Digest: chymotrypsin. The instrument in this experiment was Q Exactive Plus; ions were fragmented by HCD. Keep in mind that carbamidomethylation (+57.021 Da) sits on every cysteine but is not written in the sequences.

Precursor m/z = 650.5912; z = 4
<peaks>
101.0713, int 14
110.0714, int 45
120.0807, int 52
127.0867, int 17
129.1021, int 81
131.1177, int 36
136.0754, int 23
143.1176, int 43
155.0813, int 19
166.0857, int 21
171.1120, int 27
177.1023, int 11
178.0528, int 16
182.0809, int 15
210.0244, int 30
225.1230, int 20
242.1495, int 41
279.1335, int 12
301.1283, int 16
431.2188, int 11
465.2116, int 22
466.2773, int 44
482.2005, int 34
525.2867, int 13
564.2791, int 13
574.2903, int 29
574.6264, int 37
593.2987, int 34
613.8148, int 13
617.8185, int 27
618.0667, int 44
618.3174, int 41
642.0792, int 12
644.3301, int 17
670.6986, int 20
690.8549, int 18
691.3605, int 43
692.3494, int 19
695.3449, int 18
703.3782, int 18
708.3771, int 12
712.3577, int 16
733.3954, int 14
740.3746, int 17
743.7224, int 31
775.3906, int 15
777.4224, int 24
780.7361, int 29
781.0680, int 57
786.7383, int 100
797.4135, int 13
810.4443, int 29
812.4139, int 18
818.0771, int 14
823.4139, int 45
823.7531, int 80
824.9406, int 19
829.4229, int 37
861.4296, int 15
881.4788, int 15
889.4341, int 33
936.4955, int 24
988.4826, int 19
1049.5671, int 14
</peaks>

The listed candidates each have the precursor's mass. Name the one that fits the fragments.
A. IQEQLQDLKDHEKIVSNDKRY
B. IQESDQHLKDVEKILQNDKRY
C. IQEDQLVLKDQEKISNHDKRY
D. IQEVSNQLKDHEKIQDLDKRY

B fits best. Matches (b and y ions) = 7 for A, 12 for B, 6 for C and 7 for D.

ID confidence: 99%
Assigned peaks: 786.7383 = y19(3+), 823.4139 = y6, 110.0714 = imm H, 466.2773 = y3, 242.1495 = b2, 829.4229 = y20(3+), 743.7224 = y18(3+), 936.4955 = y7, 136.0754 = imm Y, 225.1230 = b2-NH3, 824.9406 = y13(2+), 695.3449 = y5, 182.0809 = y1, 1049.5671 = y8, 101.0713 = imm Q, 564.2791 = y4-NH3, 525.2867 = y8(2+)